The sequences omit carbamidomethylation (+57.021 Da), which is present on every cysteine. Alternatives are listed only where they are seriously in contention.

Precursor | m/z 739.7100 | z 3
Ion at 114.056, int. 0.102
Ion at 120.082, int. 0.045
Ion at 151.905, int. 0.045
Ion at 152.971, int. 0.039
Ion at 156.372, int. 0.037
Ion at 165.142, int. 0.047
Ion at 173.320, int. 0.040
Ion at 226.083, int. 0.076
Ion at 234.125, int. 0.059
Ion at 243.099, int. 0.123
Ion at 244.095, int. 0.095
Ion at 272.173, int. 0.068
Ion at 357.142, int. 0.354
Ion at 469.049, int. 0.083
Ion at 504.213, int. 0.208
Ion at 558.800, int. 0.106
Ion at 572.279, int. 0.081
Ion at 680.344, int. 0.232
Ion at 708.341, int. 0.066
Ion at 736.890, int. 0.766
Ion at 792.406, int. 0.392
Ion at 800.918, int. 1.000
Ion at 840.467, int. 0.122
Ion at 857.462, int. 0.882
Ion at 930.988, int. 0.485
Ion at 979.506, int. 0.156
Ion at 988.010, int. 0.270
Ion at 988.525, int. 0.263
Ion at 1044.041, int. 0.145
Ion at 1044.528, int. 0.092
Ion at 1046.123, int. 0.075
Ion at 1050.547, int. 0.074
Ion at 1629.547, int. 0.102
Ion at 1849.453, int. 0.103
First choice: (+42.01)-AENFLQIQDFEGLQNRPR
Conf.: 99%
Calculated monoisotopic mass: 2216.0974 Da
Precursor error: +4.8 ppm
Protein: NUAK family SNF1-like kinase 1 (NUAK1, O60285)
Taxon: Homo sapiens
Measured neutral mass: 2216.108 Da
Peaks accounted for: [(114.056, "b1"), (120.082, "Imm-F"), (226.083, "EN-H2O internal"), (243.099, "b2"), (244.095, "EN internal"), (272.173, "y2"), (357.142, "b3"), (504.213, "b4"), (558.800, "y9++"), (680.344, "y11++"), (736.890, "y12++"), (792.406, "y13-NH3++"), (800.918, "y13++"), (857.462, "y14++"), (930.988, "y15++"), (979.506, "y16-NH3++"), (988.010, "y16++"), (1044.041, "y17-NH3++")]

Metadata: The sample material stems from Homo sapiens. Fragmentation technique: HCD.